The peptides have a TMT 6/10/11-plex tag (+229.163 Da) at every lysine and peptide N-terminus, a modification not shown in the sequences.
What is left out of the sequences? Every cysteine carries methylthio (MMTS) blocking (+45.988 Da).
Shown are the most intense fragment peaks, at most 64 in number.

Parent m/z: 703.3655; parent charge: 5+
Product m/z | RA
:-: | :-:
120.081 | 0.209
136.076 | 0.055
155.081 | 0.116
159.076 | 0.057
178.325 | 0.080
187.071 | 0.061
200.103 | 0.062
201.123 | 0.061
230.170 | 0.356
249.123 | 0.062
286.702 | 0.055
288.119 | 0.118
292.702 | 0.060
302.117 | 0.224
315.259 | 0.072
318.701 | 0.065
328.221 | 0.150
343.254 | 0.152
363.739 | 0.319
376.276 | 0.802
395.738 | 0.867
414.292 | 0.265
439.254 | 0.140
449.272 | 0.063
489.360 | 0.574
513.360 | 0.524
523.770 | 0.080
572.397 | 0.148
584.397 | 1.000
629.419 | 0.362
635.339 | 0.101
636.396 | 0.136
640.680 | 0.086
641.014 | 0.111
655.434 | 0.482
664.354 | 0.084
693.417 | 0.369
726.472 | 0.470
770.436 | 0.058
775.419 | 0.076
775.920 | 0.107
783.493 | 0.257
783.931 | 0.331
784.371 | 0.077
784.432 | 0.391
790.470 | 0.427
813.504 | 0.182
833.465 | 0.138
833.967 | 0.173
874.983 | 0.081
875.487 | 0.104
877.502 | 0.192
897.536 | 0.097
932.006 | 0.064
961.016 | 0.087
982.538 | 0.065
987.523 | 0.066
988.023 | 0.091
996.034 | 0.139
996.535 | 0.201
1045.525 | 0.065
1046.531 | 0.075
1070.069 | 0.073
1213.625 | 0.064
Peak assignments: Imm-F = 120.081; Imm-Y = 136.076; PG internal = 155.081; TG internal = 159.076; GE internal = 187.071; AQ internal = 200.103; IS internal = 201.123; cleaved tag = 230.170; FT internal = 249.123; y3-CH4SO^2 = 286.702; TGE internal = 288.119; PGM[Oxidation] internal = 302.117; a1 = 315.259; y3^2 = 318.701; b1 = 343.254; y5-CH4SO^2 = 363.739; y1 = 376.276; y5^2 = 395.738; b2 = 414.292; y6^2 = 439.254; y2 = 489.360; b3 = 513.360; y3-CH4SO = 572.397; b4 = 584.397; y4-CH4SO = 629.419; y3 = 636.396; b5 = 655.434; y4 = 693.417; y5-CH4SO = 726.472; b10-NH3^2 = 775.419; b10-NH3^2 13C = 775.920; b6 = 783.493; b10^2 = 783.931; NCYK internal = 784.371; b10^2 13C = 784.432; y5 = 790.470; y6-CH4SO = 813.504; b11^2 = 833.465; b11^2 13C = 833.967; b12-H3PO4^2 = 874.983; b12-H3PO4^2 13C = 875.487; y6 = 877.502; b7 = 897.536; b13-H3PO4^2 = 932.006; b15-H3PO4^2 = 996.034; b15-H3PO4^2 13C = 996.535; b8 = 1046.531
Call: IAVAAQNCYKVT[Phospho]NGAFTGEISPGM[Oxidation]IK (98%)
Formula: C143[13C]12H254N34[15N]3O46PS3 | Mass error: +0.7 ppm | Share of listed intensity explained: 89% | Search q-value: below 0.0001 | Species: Mus musculus | Precursor neutral mass: 3511.791 Da | Residues whose order the peaks leave open: Y9-K10, T12-I20

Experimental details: The origin of the sample is Mus musculus. The sample: strain: C57BL/6J; material: quadriceps muscle; extract: TiO2 phosphopeptide enrichment (acetyl-lysine flow-through); sex: male; mixed groups: young, aged, aged + Corylin, pooled reference. Protein cleavage by trypsin. MS/MS acquired on Orbitrap Fusion Lumos.